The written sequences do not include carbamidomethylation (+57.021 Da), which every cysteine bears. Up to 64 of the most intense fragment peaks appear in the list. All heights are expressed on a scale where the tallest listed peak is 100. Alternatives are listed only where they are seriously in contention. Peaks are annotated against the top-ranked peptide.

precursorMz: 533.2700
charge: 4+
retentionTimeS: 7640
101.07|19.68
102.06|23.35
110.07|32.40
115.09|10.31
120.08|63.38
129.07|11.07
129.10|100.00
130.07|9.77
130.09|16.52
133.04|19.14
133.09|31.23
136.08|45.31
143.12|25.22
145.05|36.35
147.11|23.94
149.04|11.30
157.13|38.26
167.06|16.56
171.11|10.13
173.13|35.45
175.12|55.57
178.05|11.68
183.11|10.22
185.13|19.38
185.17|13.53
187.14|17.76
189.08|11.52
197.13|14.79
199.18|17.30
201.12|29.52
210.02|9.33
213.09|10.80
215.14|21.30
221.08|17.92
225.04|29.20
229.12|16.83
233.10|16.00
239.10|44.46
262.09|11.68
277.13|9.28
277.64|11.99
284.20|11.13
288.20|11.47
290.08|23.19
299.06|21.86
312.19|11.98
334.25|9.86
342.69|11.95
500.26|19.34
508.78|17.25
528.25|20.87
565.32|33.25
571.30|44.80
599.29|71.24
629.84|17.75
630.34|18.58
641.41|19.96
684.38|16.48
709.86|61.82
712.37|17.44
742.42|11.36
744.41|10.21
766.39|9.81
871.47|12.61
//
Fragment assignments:
  175.12 y(1)
  288.20 y(2)
  508.78 y(8) 2+
  565.32 y(9) 2+
  629.84 y(10) 2+
  709.86 y(11) 2+
  766.39 y(12) 2+
  129.07 b(2)
  528.25 b(5)
  599.29 b(6)
  712.37 b(7)
  742.42 y(6)-NH3
  871.47 y(7)-NH3
  500.26 y(8)-NH3 2+
  101.07 a(2)
  571.30 a(6)
  684.38 a(7)
  102.06 imm E
  133.04 imm C(cam)
Putative peptide: AGRDQAICELQEEVSRLR
ID confidence: 0.90
Modified residues: only the fixed ones
Calculated mass: 2129.0647 Da
Explained intensity: 33%
Bond coverage: 9 of 17
From protein: Microtubule organization protein AKNA (AKNA, Q7Z591)
Precursor neutral mass: 2129.051 Da
Order not shown by the fragments: A1-G2, R3-Q5, Q11-R16

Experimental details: Sample species: Homo sapiens. Recorded for this sample: material: peripheral blood mononuclear cells; treatment: inflammatory stimulation plus dexamethasone; extract: nuclear proteins; method: Q Exactive LC-MS/MS. For digestion, trypsin was used. Ion dissociation was performed by HCD.